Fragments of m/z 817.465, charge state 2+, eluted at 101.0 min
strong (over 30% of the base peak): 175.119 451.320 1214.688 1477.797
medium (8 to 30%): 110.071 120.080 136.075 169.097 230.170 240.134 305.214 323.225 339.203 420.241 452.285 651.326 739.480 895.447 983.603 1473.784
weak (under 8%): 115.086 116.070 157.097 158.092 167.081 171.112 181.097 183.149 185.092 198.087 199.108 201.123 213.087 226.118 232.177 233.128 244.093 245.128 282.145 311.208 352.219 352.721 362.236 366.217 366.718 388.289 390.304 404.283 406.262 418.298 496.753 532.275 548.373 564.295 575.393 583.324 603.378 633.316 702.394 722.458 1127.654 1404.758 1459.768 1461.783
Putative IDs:
  (+304.21)-DSGSPFPAAVILR | 0.99
PTMs: a TMTpro tag on the N-terminus; Chemical formula: C68[13C]7H121N17[15N]2O21; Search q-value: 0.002; Species: Mus musculus; Precursor neutral mass: 1632.915 Da; Order taken from the database: P5-F6, P7-L12
Peak assignments:
175.119 y1
739.480 y7
983.603 y9
1127.654 y11
1214.688 y12
420.241 b1
564.295 b3
651.326 b4
895.447 b6
158.092 y1-NH3
722.458 y7-NH3
633.316 b4-H2O
240.134 internal-PAA
339.203 internal-PAAV
452.285 internal-PAAVI
583.324 internal-PFPAAV
120.080 imm(F)
305.214 intact tag

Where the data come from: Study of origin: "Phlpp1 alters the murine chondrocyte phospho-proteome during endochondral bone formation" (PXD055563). This sample is of Mus musculus origin. Conditions of this sample: material: chondrocytes; extract: total protein (unenriched); fraction: 08. Proteins were digested with trypsin. MS instrument: Orbitrap Fusion Lumos.